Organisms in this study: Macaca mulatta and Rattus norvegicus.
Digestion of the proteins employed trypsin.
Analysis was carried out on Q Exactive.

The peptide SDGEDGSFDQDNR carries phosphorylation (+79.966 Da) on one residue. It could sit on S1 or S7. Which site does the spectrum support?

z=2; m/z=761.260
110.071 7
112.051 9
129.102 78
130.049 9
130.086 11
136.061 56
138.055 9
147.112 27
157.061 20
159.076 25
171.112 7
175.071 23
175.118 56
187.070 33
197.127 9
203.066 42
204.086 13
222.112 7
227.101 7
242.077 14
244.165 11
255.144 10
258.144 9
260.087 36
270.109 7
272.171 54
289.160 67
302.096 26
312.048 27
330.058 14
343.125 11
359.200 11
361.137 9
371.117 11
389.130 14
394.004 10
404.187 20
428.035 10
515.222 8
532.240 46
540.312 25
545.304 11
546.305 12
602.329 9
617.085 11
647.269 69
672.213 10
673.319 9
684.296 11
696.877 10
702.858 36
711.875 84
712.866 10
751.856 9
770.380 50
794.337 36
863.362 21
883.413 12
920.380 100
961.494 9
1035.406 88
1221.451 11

Looking at b2 at 203.066, b3 at 260.087 and b4 at 389.130, the match is with S7, not with S1. Assigned site S7: SDGEDGS[Phospho]FDQDNR.

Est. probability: 0.99
Marked peaks:
920.380	y8-H3PO4
1035.406	y9-H3PO4
647.269	y5
289.160	y2
175.118	y1
532.240	y4
203.066	b2
260.087	b3
794.337	y6
187.070	GE internal
302.096	DGE internal
159.076	GE-CO internal
175.071	a2
863.362	y7-H3PO4
404.187	y3
389.130	b4
242.077	b3-H2O
371.117	b4-H2O
361.137	a4
515.222	y4-NH3